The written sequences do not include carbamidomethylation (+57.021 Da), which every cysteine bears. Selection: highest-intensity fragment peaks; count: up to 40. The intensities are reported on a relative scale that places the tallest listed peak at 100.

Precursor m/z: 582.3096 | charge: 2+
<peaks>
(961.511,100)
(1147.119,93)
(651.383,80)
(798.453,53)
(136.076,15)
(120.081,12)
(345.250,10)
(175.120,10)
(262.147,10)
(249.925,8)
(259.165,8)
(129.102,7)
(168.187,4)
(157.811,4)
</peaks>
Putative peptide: TTYFTYLVR (high)
PTMs: none
Molecular formula: C56H82N12O15
Calculated mass: 1162.6023 Da
Error: +2.0 ppm
Intensity explained: 65%
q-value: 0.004
Organism: Chlamydomonas reinhardtii
Residues the ladder does not order: T5-V8
Fragment matches:
- F immonium, 120.08
- Y immonium, 136.08
- y1, 175.12
- y5, 651.38
- y6, 798.45
- y7, 961.51

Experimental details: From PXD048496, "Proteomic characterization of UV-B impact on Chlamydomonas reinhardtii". The biological source of the sample is Chlamydomonas reinhardtii. Recorded for this sample: material: cells, membrane-enriched pellet; treatment: control (UV-B blocked); time: 16 h; medium: High Salt Medium. The protease here was trypsin. Acquisition instrument: Q Exactive HF.